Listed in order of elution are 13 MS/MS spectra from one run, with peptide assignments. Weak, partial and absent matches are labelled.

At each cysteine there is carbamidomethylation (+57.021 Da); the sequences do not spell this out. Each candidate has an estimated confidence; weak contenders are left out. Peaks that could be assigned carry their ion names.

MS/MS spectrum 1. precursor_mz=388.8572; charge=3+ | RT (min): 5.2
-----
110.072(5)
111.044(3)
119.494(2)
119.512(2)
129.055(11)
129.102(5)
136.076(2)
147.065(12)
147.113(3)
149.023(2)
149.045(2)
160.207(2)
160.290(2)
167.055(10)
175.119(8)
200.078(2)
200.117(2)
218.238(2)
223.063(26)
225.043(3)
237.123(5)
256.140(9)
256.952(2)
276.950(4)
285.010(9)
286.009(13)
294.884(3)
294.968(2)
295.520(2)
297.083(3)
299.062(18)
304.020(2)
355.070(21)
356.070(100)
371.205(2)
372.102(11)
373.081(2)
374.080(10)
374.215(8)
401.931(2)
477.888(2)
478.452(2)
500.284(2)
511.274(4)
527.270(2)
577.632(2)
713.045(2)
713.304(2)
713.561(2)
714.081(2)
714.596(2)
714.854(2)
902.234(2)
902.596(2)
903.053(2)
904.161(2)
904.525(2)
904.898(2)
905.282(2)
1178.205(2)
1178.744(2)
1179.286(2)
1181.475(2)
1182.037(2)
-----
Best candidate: unidentified
Measured neutral mass: 1163.550 Da

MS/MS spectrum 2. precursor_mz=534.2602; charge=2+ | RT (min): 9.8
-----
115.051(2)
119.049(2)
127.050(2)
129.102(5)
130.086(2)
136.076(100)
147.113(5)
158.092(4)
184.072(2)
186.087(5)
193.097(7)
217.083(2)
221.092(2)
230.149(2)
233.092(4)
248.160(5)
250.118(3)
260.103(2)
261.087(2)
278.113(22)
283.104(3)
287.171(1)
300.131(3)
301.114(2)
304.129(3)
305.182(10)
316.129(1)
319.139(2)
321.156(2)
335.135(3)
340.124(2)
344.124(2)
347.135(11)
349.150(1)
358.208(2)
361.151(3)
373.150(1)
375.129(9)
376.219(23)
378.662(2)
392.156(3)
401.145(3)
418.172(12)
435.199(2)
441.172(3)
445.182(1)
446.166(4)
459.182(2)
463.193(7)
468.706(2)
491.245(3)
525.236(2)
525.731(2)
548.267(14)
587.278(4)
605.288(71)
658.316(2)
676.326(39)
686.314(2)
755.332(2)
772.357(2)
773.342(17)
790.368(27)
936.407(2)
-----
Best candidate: no peptide assigned
Measured neutral mass: 1066.506 Da
Several fragments fit a peptide of similar m/z: GGYNAGGDAGTK, charge 2, m/z 534.24; its peaks: b(2) 115.051, y(1) 147.113, y(2) 248.160, b(3) 278.113, y(3) 305.182, y(4) 376.219, b(4) 392.156, b(5) 463.193, y(5) 491.245, y(6) 548.267, y(7) 605.288, y(8) 676.326, y(9) 790.368

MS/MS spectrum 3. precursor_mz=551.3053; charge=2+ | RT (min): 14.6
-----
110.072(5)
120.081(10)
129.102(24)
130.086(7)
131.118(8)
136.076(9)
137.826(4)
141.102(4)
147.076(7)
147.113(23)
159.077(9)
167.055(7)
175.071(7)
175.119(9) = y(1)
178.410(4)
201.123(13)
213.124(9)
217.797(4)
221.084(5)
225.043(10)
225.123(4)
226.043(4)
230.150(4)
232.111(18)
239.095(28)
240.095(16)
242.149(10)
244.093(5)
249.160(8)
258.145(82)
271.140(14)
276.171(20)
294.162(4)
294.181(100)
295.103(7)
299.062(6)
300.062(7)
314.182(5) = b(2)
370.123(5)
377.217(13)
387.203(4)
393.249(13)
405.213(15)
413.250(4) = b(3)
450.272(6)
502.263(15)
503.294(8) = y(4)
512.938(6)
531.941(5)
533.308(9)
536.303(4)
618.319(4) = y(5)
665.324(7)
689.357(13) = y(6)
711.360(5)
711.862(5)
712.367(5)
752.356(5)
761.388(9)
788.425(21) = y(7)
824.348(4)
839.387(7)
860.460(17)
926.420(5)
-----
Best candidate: AK[GG]VADIQSR
Confidence: medium, 75%
Close rivals: another sequence or form - very low, 25%
Measured neutral mass: 1100.596 Da

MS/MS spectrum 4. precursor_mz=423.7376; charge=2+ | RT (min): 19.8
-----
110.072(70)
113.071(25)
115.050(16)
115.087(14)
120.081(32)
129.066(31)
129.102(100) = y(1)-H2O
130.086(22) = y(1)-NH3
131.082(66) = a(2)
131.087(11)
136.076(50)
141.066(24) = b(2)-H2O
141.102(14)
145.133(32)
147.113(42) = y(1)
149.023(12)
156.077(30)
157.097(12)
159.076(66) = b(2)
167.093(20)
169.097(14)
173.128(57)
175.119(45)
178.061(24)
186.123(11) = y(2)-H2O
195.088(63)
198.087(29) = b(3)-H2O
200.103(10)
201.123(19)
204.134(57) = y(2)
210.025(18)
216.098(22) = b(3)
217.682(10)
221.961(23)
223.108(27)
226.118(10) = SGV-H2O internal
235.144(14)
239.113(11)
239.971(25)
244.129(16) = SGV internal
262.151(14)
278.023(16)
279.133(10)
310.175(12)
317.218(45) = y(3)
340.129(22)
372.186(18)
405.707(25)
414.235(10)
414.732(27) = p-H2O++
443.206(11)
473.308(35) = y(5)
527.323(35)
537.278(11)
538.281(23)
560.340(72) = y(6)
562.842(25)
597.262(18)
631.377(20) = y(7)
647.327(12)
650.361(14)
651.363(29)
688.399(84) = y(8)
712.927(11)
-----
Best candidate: GTGASGVLGK
Confidence: high, 98%
Close rivals: none close
Chemical formula: C35H63N11O13 | Calculated monoisotopic mass: 845.4607 Da | Measured neutral mass: 845.461 Da | Residues the ladder does not order: G1-T2, G6-V7

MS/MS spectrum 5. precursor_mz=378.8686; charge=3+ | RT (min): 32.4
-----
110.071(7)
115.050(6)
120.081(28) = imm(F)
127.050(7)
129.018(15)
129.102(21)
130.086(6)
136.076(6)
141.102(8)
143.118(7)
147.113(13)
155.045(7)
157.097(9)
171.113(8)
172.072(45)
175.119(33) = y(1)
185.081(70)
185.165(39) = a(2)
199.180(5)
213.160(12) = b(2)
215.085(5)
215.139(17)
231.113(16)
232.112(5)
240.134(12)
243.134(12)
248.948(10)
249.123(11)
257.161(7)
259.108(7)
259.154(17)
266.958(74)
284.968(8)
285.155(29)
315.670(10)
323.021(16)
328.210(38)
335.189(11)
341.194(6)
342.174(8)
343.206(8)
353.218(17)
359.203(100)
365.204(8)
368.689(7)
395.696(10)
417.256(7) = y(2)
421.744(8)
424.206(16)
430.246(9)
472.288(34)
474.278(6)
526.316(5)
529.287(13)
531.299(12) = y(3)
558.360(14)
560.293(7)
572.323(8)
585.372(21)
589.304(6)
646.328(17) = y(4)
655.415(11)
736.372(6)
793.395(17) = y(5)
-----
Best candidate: VLEFDNK[GG]R
Confidence: fairly high, 95%
Close rivals: none close
Chemical formula: C49H79N15O16 | Calculated monoisotopic mass: 1133.5829 Da | Measured neutral mass: 1133.584 Da | Residues the ladder does not order: V1-L2

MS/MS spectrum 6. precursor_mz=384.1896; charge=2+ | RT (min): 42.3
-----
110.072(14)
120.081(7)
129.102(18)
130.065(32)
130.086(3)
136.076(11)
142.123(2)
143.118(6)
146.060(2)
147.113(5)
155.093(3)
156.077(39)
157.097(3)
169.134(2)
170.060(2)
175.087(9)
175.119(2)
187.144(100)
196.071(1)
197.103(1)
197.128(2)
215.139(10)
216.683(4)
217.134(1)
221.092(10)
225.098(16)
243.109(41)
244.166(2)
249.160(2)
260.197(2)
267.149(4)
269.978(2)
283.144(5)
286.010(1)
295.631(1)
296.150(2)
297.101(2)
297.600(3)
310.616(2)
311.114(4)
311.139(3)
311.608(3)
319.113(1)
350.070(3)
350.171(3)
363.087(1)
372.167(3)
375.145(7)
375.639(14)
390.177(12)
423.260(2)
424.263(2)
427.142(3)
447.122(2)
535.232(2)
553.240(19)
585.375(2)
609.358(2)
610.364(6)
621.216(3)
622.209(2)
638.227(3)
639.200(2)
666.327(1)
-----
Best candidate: unknown
Measured neutral mass: 766.365 Da

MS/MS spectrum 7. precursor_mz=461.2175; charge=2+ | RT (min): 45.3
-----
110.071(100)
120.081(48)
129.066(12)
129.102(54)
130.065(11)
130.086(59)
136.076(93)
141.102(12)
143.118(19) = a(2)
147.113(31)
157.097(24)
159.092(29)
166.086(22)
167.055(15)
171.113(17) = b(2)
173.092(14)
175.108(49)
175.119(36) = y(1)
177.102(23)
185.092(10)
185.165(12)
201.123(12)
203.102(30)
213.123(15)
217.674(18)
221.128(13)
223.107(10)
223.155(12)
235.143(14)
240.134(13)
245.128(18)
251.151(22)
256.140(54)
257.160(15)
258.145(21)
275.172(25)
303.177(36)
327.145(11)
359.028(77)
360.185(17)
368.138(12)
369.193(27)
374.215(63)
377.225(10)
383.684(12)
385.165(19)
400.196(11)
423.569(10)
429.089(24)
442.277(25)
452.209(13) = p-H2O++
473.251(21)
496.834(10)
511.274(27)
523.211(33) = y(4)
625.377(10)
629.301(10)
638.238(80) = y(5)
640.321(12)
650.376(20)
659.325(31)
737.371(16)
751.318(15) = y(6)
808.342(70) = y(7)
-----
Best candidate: LGIDCMGR
Confidence: fairly high, 90%
Close rivals: none close
Chemical formula: C36H64N12O12S2 | Calculated monoisotopic mass: 920.4208 Da | Measured neutral mass: 920.420 Da | Residues the ladder does not order: C5-G7

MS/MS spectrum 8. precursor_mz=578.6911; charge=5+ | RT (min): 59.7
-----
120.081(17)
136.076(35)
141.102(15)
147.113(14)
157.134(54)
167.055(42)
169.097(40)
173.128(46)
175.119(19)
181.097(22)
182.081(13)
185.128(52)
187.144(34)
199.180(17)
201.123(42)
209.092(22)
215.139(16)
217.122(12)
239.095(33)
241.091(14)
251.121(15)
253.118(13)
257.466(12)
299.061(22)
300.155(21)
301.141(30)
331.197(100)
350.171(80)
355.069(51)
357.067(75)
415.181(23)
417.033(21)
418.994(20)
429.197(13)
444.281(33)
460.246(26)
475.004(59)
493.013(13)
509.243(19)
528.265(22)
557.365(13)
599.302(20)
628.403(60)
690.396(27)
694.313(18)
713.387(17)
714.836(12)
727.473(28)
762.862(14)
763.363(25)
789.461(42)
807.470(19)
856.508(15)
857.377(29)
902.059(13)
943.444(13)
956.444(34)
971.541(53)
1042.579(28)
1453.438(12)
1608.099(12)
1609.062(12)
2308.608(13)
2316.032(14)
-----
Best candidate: unknown
Measured neutral mass: 2888.419 Da
Several fragments fit a peptide of similar m/z: IADEVAIIPSK, charge 2, m/z 578.34; its peaks: y(1) 147.113, b(2) 185.128, b(3) 300.155, y(3) 331.197, b(4) 429.197, y(4) 444.281, b(5) 528.265, y(5) 557.365, b(6) 599.302, y(6) 628.403, y(7) 727.473, y(8) 856.508, y(9) 971.541, y(10) 1042.579

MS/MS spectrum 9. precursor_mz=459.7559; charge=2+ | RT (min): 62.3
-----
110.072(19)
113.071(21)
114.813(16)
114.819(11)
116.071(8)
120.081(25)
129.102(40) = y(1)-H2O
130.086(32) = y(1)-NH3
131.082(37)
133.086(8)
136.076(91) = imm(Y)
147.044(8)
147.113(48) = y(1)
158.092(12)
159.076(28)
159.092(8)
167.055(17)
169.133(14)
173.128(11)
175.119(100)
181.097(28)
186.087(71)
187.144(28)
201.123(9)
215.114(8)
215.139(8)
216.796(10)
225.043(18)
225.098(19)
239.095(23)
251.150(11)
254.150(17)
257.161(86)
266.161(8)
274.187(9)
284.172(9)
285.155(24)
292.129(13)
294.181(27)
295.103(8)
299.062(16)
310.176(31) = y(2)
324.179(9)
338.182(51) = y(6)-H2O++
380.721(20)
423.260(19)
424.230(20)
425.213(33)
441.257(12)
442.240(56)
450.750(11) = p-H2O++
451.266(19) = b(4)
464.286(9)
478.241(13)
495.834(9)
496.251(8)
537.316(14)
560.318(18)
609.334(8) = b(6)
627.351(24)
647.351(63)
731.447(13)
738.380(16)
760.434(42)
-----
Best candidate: KPQPSAYK
Confidence: very low, 25%
Close rivals: another sequence or form - medium, 75%
Measured neutral mass: 917.497 Da

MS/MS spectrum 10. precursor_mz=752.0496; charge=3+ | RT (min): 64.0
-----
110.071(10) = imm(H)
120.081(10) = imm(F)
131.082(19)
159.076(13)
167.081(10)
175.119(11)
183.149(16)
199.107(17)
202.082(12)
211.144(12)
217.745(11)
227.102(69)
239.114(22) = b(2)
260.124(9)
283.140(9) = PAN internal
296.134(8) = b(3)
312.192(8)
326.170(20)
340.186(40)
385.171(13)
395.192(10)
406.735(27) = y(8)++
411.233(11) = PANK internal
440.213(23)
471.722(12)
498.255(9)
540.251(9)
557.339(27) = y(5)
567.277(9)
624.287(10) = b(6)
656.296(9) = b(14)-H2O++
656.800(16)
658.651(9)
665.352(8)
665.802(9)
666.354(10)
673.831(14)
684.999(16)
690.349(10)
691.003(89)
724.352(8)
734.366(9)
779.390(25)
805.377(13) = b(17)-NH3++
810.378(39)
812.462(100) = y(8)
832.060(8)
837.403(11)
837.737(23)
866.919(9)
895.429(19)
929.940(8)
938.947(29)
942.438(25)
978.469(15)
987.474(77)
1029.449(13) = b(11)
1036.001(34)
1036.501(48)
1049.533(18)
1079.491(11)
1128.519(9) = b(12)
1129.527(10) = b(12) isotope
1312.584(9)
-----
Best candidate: THGWAASGFGGVNSIPSAPANKK
Confidence: fairly high, 90%
Close rivals: none close
Chemical formula: C100H152N30O30 | Calculated monoisotopic mass: 2253.1291 Da | Measured neutral mass: 2253.127 Da | Residues the ladder does not order: T1-H2, W4-A6, S7-G11, N13-I15, P16-A18, P19-K23

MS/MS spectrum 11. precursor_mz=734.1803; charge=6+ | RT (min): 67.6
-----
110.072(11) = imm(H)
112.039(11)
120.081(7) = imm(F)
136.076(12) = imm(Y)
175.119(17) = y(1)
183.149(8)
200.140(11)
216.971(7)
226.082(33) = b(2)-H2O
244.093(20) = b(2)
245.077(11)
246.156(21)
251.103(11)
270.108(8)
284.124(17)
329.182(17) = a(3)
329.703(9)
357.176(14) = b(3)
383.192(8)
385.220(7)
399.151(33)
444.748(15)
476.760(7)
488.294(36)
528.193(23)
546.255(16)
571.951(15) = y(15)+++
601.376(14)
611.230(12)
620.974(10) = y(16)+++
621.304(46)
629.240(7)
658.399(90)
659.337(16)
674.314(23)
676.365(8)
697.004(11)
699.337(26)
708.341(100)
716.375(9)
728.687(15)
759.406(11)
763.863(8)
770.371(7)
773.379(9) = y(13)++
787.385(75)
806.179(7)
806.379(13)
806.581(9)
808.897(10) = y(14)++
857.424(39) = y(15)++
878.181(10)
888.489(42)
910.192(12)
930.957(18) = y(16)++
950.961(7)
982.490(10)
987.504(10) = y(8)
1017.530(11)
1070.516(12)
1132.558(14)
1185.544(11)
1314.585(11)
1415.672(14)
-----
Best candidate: [Acetyl]-SNIEDYETK[GG]SYEKDTGATHTIFPAGEESRPEAQHLHR
Confidence: very low, 30%
Close rivals: [Acetyl]-SNIEDYETKSYEK[GG]DTGATHTIFPAGEESRPEAQHLHR - very low, 30%; another sequence or form - low, 40%
Localization is not certain.
Measured neutral mass: 4399.038 Da

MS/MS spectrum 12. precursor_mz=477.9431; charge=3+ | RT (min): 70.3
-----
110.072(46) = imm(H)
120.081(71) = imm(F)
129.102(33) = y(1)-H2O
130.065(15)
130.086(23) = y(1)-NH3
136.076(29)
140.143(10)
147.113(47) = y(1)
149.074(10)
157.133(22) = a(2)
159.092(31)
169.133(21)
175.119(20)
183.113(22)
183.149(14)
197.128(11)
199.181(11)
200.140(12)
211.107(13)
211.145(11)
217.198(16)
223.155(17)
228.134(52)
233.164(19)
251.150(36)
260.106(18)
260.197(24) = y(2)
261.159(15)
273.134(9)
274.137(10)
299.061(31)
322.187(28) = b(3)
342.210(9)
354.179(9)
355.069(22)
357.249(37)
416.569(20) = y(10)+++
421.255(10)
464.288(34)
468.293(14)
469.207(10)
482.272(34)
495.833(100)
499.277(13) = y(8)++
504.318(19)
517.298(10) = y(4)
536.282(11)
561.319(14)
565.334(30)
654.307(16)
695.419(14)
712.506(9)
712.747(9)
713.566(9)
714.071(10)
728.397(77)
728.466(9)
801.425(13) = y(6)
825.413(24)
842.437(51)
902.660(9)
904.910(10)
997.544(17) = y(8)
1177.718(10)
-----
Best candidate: ALHLPVFHEQLK
Confidence: medium, 80%
Close rivals: another sequence or form - very low, 20%
Measured neutral mass: 1430.807 Da
Apparently also in the isolation window: LNYTGFIK, charge 2, m/z 478.27; its peaks: b(2) 228.134, y(4) 464.288, y(5) 565.334, y(6) 728.397, y(7) 842.437

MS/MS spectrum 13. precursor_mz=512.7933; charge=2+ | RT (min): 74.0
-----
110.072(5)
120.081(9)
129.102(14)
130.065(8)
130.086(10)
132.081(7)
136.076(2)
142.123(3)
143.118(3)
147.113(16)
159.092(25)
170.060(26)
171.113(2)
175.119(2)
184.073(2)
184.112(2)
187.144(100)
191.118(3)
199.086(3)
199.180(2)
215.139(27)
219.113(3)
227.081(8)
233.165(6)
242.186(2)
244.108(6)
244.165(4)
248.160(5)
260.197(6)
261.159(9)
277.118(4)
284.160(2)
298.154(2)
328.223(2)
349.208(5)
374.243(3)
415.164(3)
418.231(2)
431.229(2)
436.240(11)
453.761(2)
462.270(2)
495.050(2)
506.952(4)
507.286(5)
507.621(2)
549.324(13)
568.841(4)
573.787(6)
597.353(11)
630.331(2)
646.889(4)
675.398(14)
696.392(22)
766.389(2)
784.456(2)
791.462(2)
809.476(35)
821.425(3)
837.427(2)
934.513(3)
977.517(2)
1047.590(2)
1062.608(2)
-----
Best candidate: unknown
Measured neutral mass: 1023.572 Da
Several fragments fit a peptide of similar m/z: TIIFLSTTK, charge 2, m/z 512.31; its peaks: y(1) 147.113, b(2) 215.139, y(2) 248.160, b(3) 328.223, y(3) 349.208, y(4) 436.240, y(5) 549.324, y(6) 696.392, y(7) 809.476

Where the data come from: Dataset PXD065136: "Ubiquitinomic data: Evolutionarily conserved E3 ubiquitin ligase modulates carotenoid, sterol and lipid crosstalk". Biological source: Phaffia rhodozyma. Conditions of this sample: strain: CBS 6938; genotype: wild type; material: cells; time: 12 h culture; extract: K-ε-GG ubiquitin remnant peptide enrichment. Protease for the digest: trypsin. Instrument used: Q Exactive HF-X. Fragmentation used: HCD.